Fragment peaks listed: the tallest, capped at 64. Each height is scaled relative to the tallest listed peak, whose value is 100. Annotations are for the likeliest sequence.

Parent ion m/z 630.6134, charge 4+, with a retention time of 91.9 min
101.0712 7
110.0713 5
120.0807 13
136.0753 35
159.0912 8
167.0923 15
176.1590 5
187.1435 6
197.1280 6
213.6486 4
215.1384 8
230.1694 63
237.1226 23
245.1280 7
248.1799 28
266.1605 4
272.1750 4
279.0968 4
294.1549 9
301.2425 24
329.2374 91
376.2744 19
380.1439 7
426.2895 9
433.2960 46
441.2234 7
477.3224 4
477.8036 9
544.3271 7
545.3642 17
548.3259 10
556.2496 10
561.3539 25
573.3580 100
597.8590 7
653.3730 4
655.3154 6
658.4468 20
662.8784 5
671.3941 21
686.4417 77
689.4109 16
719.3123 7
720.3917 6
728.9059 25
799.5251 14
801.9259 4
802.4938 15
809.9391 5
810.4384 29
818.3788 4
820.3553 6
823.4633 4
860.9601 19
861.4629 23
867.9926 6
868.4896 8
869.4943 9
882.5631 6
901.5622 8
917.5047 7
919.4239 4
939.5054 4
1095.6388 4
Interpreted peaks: {"y1": 376.2744, "y2": 433.2960, "y3": 561.3539, "y4": 689.4109, "y5": 802.4938, "y6": 901.5622, "y7": 1095.6388, "y7 2+": 548.3259, "y8 2+": 597.8590, "y9 2+": 671.3941, "y10 2+": 728.9059, "y11 2+": 810.4384, "y12 2+": 860.9601, "y13 2+": 917.5047, "b1": 329.2374, "b2": 426.2895, "b3": 573.3580, "b4": 686.4417, "b5": 799.5251, "b11 2+": 809.9391, "y3-NH3": 544.3271, "y9-NH3 2+": 662.8784, "y10-NH3 2+": 720.3917, "y11-NH3 2+": 801.9259, "b6-H2O": 882.5631, "a1": 301.2425, "a3": 545.3642, "a4": 658.4468, "internal LT-CO": 187.1435, "internal LT-H2O": 197.1280, "internal LT": 215.1384, "internal PF": 245.1280, "internal VH(cam)-CO": 266.1605, "internal YD": 279.0968, "internal VH(cam)": 294.1549, "internal TYD": 380.1439, "internal FVH(cam)": 441.2234, "internal DFVH(cam)": 556.2496, "immonium Q": 101.0712, "immonium H": 110.0713, "immonium F": 120.0807, "immonium Y": 136.0753, "cleaved tag": 230.1694, "y12 2+ 13C": 861.4629}
Sequence: (tmt)-VPFILTYDFVH(cam)VIQQGK(tmt)
Estimated probability: 90%
Modifications: a TMT 6/10/11-plex tag on the N-terminus, carbamidomethylation on H11 and a TMT 6/10/11-plex tag on K17
Formula: C115[13C]8H189N25[15N]2O29
Monoisotopic mass: 2518.4354 Da
Error: -4.3 ppm
Intensity explained: 84%
Bonds covered: 16 of 16

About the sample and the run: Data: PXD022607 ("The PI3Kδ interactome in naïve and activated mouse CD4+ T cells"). Organism: Mus musculus. Sample details: material: CD4+ T cell blasts; extract: streptavidin affinity purification; mixed: p110δ-AviTag vs control pull-down, unstimulated vs TCR-stimulated. Enzyme: trypsin. Acquisition details: instrument Q Exactive Plus, fragmentation HCD.